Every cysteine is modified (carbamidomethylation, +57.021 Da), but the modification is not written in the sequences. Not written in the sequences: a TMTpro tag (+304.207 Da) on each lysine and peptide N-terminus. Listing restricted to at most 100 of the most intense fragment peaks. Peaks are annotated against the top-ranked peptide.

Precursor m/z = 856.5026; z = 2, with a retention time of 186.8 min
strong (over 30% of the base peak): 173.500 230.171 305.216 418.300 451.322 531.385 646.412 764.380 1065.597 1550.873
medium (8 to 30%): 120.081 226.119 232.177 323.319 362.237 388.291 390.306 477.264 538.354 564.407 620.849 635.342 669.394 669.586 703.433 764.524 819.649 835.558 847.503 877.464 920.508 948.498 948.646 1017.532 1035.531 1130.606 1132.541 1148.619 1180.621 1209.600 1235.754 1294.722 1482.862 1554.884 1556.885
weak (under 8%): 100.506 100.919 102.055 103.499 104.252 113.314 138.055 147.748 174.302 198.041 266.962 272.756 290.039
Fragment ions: 451.322 = y1 +K, 564.407 = y2 +L, 764.524 = y4 +SL, 835.558 = y5 +A, 948.646 = y6 +I, 1235.754 = y9 +TGE, 362.237 = b1 +G, 477.264 = b2 +D, 635.342 = b4 +TG, 764.380 = b5 +E, 877.464 = b6 +I, 948.498 = b7 +A, 1035.531 = b8 +S, 1148.619 = b9 +L, 1017.532 = b8-18, 1130.606 = b9-18, 920.508 = a7, 847.503 = precursor-18(2+), 102.055 = immonium E, 305.216 = intact tag
Hits:
#1 GDTGEIASLLK, strong, 90%
Modifications: only the fixed ones | Formula: C63[13C]14H132N14[15N]4O24 | Monoisotopic mass: 1711.0013 Da | Intensity explained: 35% | Protein match: NGFI-A-binding protein 2 (Nab2, Q61127) | Neutral mass: 1710.991 Da | Order not fixed by the main ion series: T3-G4

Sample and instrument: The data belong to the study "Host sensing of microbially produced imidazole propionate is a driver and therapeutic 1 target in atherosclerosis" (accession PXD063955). Taxonomy: Mus musculus. Proteolysis: trypsin. The measurements used Orbitrap Fusion as the mass spectrometer and HCD for fragmentation.